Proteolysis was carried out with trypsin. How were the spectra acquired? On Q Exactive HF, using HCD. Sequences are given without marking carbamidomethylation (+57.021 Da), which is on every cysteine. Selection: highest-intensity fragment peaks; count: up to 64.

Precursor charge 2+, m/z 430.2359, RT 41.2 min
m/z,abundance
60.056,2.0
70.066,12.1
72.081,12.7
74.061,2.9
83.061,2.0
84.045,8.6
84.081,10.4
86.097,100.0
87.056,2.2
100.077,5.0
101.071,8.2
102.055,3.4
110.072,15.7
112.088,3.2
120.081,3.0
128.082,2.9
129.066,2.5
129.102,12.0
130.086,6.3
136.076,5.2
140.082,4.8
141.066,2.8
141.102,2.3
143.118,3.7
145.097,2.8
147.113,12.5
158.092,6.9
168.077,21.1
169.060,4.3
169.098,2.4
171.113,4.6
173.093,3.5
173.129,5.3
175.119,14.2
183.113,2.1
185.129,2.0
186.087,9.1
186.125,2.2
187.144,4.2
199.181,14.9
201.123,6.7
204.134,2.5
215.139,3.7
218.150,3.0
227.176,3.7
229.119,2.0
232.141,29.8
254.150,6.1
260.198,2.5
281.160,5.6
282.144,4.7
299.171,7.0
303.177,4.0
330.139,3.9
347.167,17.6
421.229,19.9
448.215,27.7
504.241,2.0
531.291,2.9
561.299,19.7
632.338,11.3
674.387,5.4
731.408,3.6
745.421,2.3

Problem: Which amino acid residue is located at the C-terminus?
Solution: Residue: arginine (R).

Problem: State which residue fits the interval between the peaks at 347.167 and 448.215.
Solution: The spacing comes out at 101.048. That corresponds to threonine (T), residue mass 101.048.

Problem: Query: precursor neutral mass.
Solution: 858.457 Da, from (m/z − 1.00728) × 2.

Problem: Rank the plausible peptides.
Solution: QGILTN[+0.9840]GR
Estimated probability: 0.99
Other possibilities: -

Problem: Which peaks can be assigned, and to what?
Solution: 74.061 T immonium, 84.045 Q-NH3 immonium, 86.097 L/I immonium, 101.071 a1, 112.088 R-NH3 immonium, 143.118 int GI-CO, 158.092 a2, 168.077 b2-H2O, 169.060 b2-NH3, 171.113 int GI, 175.119 y1, 186.087 b2, 187.144 int LT-CO, 199.181 int IL-CO, 215.139 int LT, 227.176 int IL, 232.141 y2, 281.160 b3-H2O, 282.144 b3-NH3, 299.171 b3, 330.139 y3-NH3, 347.167 y3, 421.229 precursor-H2O^2, 448.215 y4, 561.299 y5, 674.387 y6, 731.408 y7